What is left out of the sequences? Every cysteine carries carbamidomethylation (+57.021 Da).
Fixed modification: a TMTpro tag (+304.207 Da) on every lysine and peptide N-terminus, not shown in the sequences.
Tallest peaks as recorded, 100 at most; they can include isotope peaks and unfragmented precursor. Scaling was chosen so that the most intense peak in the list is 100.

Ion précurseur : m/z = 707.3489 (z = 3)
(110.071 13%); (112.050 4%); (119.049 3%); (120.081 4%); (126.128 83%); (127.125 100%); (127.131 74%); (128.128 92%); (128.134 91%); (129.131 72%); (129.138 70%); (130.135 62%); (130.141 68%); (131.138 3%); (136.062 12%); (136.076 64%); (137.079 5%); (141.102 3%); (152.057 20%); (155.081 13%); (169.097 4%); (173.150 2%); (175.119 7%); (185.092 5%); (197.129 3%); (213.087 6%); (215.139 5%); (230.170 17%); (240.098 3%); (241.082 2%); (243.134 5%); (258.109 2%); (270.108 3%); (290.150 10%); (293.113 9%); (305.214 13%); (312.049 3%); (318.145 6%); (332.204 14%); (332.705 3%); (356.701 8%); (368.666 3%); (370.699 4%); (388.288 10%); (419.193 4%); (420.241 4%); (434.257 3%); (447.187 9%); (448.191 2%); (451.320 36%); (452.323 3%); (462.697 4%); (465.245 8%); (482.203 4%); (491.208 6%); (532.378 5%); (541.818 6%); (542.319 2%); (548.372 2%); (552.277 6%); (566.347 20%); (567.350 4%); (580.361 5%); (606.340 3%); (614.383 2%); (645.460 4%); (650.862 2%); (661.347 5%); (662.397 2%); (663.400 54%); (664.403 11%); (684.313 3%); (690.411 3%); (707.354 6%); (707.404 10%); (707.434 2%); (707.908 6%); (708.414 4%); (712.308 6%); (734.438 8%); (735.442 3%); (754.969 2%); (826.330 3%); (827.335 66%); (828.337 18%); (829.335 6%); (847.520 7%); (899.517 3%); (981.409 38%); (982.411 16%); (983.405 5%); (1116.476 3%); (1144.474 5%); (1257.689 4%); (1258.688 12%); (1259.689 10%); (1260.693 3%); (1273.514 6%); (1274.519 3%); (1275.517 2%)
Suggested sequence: CSCDPGYELAPDK
P(correct): 99%
Other possibilities: -
Formula: C78[13C]14H144N18[15N]4O30S2; Calculated monoisotopic mass: 2119.0211 Da; Matched intensity: 82%; Backbone bonds with an ion: 11 of 12; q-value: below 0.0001; Protein match: Bone morphogenetic protein 1 (BMP1, P13497); Species: Homo sapiens; Precursor neutral mass: 2119.025 Da; Stretches of unproven order: P5-G6
Annotation: 126.13 reporter, 127.13 reporter, 127.13 reporter, 128.13 reporter, 128.13 reporter, 129.13 reporter, 129.14 reporter, 130.14 reporter, 130.14 reporter, 131.14 reporter, 136.08 imm(Y), 137.08 imm(Y) M+1, 141.10 internal-AP-CO, 155.08 internal-PG, 169.10 internal-AP, 185.09 internal-DP-CO, 213.09 internal-DP, 215.14 internal-EL-CO, 243.13 internal-EL, 270.11 internal-DPG, 293.11 internal-YE, 305.21 cleaved tag, 318.15 internal-PGY, 332.20 y3²⁺, 332.71 y3²⁺ M+1, 447.19 internal-PGYE, 448.19 internal-PGYE M+1, 451.32 y1, 452.32 y1 M+1, 465.25 b1, 552.28 b2, 566.35 y2, 567.35 y2 M+1, 663.40 y3, 664.40 y3 M+1, 684.31 a3, 712.31 b3, 734.44 y4, 735.44 y4 M+1, 827.34 b4, 828.34 b4 M+1, 829.34 b4 M+2, 847.52 y5, 981.41 b6, 982.41 b6 M+1, 1116.48 a7, 1144.47 b7, 1273.51 b8, 1274.52 b8 M+1, 1275.52 b8 M+2

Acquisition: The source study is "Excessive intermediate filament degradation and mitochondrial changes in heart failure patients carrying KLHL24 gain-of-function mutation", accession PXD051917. Species: Homo sapiens. Proteins were cut into peptides with trypsin. The spectra come from Orbitrap Exploris 480, and fragmentation was by HCD.